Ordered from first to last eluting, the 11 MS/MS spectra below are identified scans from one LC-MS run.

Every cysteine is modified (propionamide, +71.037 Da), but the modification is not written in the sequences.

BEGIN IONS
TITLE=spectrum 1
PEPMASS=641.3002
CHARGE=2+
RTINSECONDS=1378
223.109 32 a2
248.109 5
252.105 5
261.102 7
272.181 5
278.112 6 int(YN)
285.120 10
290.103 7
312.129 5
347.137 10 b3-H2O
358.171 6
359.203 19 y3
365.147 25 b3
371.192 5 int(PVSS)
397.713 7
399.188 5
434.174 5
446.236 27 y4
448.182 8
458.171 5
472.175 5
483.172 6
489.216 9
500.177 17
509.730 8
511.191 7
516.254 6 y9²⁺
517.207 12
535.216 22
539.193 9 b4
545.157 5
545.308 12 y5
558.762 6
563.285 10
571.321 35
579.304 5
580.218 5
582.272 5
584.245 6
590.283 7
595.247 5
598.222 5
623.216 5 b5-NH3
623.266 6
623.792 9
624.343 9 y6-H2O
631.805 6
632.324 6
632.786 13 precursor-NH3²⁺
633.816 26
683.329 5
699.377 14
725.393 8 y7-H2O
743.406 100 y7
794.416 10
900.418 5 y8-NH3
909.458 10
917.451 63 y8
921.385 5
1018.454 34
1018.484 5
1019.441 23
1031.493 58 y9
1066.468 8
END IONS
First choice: SYNCTPVSSPR (almost certain, 99%)
Theoretical neutral mass: 1280.5819 Da
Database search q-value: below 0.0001
Protein's organism: Homo sapiens
Neutral mass: 1280.586 Da

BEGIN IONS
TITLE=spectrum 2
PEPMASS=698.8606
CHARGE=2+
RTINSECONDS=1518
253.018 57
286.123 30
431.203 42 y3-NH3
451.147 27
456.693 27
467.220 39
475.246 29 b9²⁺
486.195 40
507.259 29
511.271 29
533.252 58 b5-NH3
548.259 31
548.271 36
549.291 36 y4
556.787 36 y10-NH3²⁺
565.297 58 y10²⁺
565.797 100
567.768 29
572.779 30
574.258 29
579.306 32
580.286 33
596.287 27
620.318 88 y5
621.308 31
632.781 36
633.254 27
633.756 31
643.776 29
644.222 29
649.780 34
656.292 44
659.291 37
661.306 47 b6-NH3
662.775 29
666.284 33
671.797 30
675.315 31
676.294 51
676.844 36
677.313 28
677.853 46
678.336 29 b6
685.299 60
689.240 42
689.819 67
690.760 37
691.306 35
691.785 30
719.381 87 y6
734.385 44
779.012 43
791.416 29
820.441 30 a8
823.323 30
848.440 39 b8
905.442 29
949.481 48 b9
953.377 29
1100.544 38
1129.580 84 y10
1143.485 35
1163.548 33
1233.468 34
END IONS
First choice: [-17.0265]-QRPGQQVATCVR (highly likely, 90%)
Theoretical neutral mass: 1395.7041 Da
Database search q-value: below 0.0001
Protein's organism: Homo sapiens
Neutral mass: 1395.707 Da

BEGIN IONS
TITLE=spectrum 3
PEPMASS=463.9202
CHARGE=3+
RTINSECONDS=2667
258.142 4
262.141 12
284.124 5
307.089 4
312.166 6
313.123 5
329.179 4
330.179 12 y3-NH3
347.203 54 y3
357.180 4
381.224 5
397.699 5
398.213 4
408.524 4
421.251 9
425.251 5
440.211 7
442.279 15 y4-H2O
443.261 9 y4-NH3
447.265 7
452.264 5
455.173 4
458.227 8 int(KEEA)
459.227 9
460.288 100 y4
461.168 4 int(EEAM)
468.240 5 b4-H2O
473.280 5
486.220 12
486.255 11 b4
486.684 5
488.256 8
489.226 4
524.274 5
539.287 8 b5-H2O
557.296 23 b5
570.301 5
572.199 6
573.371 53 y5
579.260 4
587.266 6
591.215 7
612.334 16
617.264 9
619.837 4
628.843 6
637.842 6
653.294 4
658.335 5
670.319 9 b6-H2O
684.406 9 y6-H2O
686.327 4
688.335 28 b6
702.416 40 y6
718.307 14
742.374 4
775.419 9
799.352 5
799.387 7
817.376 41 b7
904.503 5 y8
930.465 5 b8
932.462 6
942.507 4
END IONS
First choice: VKEEAMEILTAR (almost certain, 99%)
Theoretical neutral mass: 1388.7334 Da
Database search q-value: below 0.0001
Protein's organism: Homo sapiens
Neutral mass: 1388.739 Da

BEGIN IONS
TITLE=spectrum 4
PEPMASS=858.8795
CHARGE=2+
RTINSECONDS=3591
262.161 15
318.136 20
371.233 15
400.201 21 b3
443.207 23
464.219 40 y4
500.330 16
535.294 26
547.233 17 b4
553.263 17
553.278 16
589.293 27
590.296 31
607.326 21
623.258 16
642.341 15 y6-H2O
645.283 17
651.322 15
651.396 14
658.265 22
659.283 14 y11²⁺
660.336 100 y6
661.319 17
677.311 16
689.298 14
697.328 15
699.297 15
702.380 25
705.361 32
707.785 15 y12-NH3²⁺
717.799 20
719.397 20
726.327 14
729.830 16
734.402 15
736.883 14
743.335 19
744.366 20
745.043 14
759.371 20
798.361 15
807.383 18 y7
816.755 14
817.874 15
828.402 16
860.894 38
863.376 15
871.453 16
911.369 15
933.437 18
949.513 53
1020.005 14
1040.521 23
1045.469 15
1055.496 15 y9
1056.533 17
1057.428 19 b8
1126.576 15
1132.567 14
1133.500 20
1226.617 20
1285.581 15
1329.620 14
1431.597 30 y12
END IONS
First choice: VWNM[+15.9949]DTFM[+15.9949]PVGEMK (almost certain, 99%)
Theoretical neutral mass: 1715.7357 Da
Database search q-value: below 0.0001
Protein's organism: Homo sapiens
Neutral mass: 1715.744 Da

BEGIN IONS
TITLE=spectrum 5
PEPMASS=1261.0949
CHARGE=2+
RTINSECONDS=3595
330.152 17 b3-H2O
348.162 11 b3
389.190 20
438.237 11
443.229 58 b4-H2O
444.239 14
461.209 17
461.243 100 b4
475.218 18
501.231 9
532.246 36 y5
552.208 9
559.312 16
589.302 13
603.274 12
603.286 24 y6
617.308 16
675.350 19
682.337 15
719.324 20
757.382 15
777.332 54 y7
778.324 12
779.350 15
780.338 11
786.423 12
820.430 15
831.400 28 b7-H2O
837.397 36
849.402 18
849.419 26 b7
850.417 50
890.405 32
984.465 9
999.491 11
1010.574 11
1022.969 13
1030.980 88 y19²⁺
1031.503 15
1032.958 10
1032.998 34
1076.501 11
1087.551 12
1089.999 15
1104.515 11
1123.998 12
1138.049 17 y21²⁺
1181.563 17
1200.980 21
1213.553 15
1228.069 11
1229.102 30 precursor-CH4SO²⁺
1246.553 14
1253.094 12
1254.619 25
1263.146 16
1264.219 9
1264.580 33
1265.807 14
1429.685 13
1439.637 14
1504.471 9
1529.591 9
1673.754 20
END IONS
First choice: VM[+15.9949]TIPYQPM[+15.9949]PASSPVICAGGQDR (highly likely, 90%)
Theoretical neutral mass: 2520.1811 Da
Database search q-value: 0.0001
Protein's organism: Homo sapiens
Neutral mass: 2520.175 Da

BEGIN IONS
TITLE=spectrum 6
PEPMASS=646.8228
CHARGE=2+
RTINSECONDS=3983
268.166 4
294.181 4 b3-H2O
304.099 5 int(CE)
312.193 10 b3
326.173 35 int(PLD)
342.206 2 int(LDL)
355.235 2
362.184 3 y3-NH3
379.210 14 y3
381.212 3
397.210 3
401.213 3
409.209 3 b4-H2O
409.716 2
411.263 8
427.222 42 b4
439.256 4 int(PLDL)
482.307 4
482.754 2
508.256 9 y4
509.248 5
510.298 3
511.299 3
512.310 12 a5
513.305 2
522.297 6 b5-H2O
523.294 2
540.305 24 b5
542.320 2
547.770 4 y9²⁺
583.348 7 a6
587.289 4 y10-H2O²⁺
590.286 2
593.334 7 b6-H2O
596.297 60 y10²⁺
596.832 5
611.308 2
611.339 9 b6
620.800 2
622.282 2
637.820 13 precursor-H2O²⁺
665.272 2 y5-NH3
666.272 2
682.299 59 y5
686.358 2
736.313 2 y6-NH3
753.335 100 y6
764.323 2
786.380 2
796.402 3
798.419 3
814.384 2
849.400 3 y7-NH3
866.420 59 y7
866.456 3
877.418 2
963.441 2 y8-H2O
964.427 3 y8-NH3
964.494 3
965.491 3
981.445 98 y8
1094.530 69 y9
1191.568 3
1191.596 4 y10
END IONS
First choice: TPLDLACEFGR (almost certain, 99%)
Theoretical neutral mass: 1291.6231 Da
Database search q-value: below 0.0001
Neutral mass: 1291.631 Da

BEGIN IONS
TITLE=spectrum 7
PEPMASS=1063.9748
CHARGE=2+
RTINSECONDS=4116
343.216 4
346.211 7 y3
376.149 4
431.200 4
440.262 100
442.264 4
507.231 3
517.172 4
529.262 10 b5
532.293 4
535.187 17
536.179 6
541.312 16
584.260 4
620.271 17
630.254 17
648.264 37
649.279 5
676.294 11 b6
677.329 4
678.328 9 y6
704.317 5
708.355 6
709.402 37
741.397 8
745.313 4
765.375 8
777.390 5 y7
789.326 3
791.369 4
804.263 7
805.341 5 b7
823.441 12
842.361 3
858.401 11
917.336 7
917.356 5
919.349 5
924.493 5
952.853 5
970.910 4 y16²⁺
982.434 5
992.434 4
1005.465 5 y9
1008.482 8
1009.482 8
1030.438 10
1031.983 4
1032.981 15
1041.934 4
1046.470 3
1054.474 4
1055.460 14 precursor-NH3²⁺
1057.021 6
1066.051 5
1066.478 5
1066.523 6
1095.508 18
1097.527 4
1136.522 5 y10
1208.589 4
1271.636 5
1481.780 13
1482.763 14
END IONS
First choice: SVNEVM[+15.9949]EWMNNVM[+15.9949]NAQAK (highly likely, 90%)
Theoretical neutral mass: 2125.9231 Da
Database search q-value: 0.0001
Protein's organism: Homo sapiens
Neutral mass: 2125.935 Da

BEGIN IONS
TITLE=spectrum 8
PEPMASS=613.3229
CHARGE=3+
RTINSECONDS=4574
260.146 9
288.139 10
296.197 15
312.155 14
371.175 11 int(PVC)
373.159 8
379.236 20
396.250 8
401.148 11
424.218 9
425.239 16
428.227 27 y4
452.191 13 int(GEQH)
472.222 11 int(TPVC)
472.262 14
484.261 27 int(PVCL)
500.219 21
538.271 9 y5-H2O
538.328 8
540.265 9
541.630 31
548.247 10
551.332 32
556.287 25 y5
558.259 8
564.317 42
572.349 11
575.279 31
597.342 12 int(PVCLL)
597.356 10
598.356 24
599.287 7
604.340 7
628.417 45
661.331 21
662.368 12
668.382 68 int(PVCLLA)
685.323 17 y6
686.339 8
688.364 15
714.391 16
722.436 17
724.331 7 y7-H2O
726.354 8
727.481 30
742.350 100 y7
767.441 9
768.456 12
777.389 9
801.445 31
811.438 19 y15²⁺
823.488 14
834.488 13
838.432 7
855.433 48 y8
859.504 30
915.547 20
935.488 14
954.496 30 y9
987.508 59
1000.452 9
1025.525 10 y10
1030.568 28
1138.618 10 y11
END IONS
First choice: DTPVCLLAVLGEQHSGK (almost certain, 99%)
Theoretical neutral mass: 1836.9404 Da
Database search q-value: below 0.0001
Protein's organism: Homo sapiens
Neutral mass: 1836.947 Da
Likely co-fragmented peptide: VPDGMVGLIIGR (2+), giving b3 (312.155), b5 (500.219), b6 (599.287), y6 (628.417), y7 (727.481), y9 (915.547), y10 (1030.568)

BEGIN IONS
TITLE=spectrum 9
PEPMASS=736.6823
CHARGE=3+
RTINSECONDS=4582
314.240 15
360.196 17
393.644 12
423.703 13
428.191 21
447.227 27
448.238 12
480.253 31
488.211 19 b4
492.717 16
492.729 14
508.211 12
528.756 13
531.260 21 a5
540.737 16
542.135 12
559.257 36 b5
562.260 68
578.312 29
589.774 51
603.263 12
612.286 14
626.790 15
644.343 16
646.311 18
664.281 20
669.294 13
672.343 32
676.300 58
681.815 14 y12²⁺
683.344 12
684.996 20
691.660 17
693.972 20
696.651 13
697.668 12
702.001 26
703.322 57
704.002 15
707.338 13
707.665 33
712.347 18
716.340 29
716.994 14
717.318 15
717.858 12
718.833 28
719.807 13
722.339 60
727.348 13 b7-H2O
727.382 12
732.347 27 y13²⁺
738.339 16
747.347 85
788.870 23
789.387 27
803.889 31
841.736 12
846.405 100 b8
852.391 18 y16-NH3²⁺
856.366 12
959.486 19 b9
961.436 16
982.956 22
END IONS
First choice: [+42.0106]-M[+15.9949]AQVAVSTLPVEEESSSETR (highly likely, 90%)
Theoretical neutral mass: 2207.0264 Da
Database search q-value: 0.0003
Neutral mass: 2207.025 Da

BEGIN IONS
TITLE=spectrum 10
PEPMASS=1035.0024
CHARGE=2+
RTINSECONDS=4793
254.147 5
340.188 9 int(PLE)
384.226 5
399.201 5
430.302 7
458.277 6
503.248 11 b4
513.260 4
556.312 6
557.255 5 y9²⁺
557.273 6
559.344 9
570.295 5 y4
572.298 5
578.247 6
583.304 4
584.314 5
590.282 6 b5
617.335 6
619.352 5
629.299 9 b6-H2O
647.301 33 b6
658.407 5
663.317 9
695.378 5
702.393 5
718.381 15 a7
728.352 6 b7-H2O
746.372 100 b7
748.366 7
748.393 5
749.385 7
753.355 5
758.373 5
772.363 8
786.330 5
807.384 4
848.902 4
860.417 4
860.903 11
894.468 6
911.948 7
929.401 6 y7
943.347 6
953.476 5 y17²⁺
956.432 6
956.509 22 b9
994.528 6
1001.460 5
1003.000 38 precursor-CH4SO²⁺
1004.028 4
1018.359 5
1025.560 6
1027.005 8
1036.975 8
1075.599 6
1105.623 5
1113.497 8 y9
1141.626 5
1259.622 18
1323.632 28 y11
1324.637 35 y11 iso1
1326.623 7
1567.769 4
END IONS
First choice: YPLESGVPLPSPM[+15.9949]DLM[+15.9949]YK (highly likely, 90%)
Theoretical neutral mass: 2067.9897 Da
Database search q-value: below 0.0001
Protein's organism: Homo sapiens
Neutral mass: 2067.990 Da

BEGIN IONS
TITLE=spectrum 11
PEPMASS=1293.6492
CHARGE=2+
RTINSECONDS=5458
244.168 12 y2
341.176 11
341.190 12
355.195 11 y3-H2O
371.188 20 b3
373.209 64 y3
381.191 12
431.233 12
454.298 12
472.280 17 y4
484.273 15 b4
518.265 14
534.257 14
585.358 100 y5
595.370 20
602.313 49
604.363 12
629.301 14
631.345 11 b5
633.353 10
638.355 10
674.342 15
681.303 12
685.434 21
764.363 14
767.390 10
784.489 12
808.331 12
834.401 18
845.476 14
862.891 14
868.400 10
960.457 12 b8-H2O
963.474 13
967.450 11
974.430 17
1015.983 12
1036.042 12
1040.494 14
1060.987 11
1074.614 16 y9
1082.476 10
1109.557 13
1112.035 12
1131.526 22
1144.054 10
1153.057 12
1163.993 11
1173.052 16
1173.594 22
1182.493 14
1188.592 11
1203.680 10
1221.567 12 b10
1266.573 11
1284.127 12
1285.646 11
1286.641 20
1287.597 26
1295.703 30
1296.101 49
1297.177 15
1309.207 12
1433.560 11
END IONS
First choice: LEQLFEM[+15.9949]ADQYQYQVVLVEPK (highly likely, 90%)
Theoretical neutral mass: 2585.2723 Da
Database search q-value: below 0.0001
Protein's organism: Homo sapiens
Neutral mass: 2585.284 Da

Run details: The biological material was derived from Homo sapiens. Conditions of this sample: material: cerebral cortex; clinical group: chronic traumatic encephalopathy; extract: sarkosyl-insoluble fraction. The peptides come from proteins digested with trypsin. Acquired on timsTOF Pro.